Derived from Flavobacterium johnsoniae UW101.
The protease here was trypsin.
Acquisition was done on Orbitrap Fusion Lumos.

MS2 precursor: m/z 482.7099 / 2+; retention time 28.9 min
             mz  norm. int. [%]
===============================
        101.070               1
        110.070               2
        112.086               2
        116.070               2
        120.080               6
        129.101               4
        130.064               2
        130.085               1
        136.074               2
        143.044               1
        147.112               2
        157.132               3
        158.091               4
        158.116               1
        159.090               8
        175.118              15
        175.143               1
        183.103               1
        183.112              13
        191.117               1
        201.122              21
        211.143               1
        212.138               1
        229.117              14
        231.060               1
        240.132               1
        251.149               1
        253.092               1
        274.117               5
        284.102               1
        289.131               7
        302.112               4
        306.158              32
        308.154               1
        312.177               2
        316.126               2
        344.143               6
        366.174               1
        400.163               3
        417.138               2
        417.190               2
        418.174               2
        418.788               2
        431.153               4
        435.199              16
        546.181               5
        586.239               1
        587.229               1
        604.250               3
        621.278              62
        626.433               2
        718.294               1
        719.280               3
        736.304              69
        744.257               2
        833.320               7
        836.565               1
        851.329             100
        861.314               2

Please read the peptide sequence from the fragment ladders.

With a charge of 2+, the precursor at m/z 482.7099 amounts to 963.405 Da as a neutral molecule.

y fragments, read from the C-terminus, starting with one water and one proton (19.018):
y1 175.118: +156.100 = R
y2 306.158: +131.040 = M
y3 435.199: +129.041 = E
y4 621.278: +186.079 = W
y5 736.304: +115.026 = D
y6 851.329: +115.025 = D
Final y -> MH+: 113.08 = L/I

The b series goes from the N-terminus, and its starting value is a proton (1.007):
b2 229.117: +228.110 = a gap (could be D + L/I, or E + V, or M + P, in either order)
b3 344.143: +115.026 = D

The peptide matched here is IDDWEMR; its mass is calculated as 963.412 Da. The ladders do not distinguish L from I.

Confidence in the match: 99%
Identified fragments: [(112.086, "R-NH3 immonium"), (158.091, "y1-NH3"), (159.090, "W immonium"), (175.118, "y1"), (201.122, "a2"), (229.117, "b2"), (231.060, "internal-DD"), (274.117, "internal-DW-CO"), (289.131, "y2-NH3"), (302.112, "internal-DW"), (306.158, "y2"), (316.126, "internal-WE"), (344.143, "b3"), (417.138, "internal-DDW"), (417.190, "y3-H2O"), (418.174, "y3-NH3"), (431.153, "internal-DWE"), (435.199, "y3"), (546.181, "internal-DDWE"), (604.250, "y4-NH3"), (621.278, "y4"), (718.294, "y5-H2O"), (719.280, "y5-NH3"), (736.304, "y5"), (833.320, "y6-H2O"), (851.329, "y6")]